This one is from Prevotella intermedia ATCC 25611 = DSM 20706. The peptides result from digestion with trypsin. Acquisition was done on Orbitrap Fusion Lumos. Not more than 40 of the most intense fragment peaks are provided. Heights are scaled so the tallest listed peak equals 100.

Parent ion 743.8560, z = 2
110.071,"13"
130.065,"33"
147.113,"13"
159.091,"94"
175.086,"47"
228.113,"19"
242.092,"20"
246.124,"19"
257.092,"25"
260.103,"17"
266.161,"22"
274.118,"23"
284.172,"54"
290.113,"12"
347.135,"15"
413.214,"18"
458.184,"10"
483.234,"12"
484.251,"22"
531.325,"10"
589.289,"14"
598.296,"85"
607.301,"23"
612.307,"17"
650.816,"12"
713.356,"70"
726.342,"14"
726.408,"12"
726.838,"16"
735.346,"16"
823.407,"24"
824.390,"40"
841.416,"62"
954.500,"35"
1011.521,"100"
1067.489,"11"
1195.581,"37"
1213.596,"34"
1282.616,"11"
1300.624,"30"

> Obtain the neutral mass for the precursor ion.
Take the m/z, subtract 1.00728, multiply what remains by 2, and you get 1485.697 Da.

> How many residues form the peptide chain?
The peptide has 12 residues.

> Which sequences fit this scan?
WSW[+15.9949]GIQTQAEHK
How sure: 90%

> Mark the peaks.
y9	1011.521
Imm-W	159.091
y10-H2O++	598.296
y6	713.356
y7	841.416
y2	284.172
y7-NH3	824.390
y10-H2O	1195.581
y8	954.500
y10	1213.596
y11	1300.624
y7-H2O	823.407
b2	274.118
y10++	607.301
y4	484.251
y2-H2O	266.161
a2	246.124
y3	413.214
y5	612.307
int(W[+15.9949]G)	260.103
parent-NH3++	735.346
int(SW[+15.9949]G)	347.135
Imm-H	110.071
y1	147.113
int(SW[+15.9949])	290.113
y11++	650.816
y11-H2O	1282.616
b3-H2O	458.184